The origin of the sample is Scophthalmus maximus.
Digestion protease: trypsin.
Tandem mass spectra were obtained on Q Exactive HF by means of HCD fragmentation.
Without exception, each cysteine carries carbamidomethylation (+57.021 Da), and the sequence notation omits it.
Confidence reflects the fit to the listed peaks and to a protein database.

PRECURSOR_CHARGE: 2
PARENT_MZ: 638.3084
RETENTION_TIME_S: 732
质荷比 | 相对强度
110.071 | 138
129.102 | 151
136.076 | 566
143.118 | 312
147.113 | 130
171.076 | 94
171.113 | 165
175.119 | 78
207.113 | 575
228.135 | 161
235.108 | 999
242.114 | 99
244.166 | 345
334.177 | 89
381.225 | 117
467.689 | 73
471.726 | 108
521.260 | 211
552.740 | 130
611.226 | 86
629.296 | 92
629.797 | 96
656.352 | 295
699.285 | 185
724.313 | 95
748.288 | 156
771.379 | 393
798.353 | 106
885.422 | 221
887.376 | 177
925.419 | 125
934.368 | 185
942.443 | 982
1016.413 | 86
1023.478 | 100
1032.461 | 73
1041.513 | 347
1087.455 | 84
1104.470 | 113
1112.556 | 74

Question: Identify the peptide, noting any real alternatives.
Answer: YAVGNN[+0.9840]GAFHPK (0.99)

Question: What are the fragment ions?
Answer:
m/z 110.071: immonium H
m/z 129.102: y1-H2O
m/z 136.076: immonium Y
m/z 143.118: internal-AV-CO
m/z 147.113: y1
m/z 171.113: internal-AV
m/z 207.113: a2
m/z 228.135: internal-AVG
m/z 235.108: b2
m/z 244.166: y2
m/z 334.177: b3
m/z 381.225: y3
m/z 471.726: y9++
m/z 521.260: y10++
m/z 629.797: p-NH3++
m/z 656.352: y6
m/z 771.379: y7
m/z 885.422: y8
m/z 925.419: y9-NH3
m/z 942.443: y9
m/z 1032.461: b10
m/z 1041.513: y10
m/z 1112.556: y11

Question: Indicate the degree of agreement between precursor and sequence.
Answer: The m/z calculates to 638.3095, so the error is -1.7 ppm.

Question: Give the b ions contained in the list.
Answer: b2, b3 and b10.

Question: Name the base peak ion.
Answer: m/z 235.108 corresponds to b2, i.e. the first 2 residues (YA), charge 1+.

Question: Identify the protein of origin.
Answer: Putative nuclear GTPase SLIP-GC-like (LOC118288793, A0A2U9CWQ2), residues 608 to 619 (not unique: other genes encoding it, 1).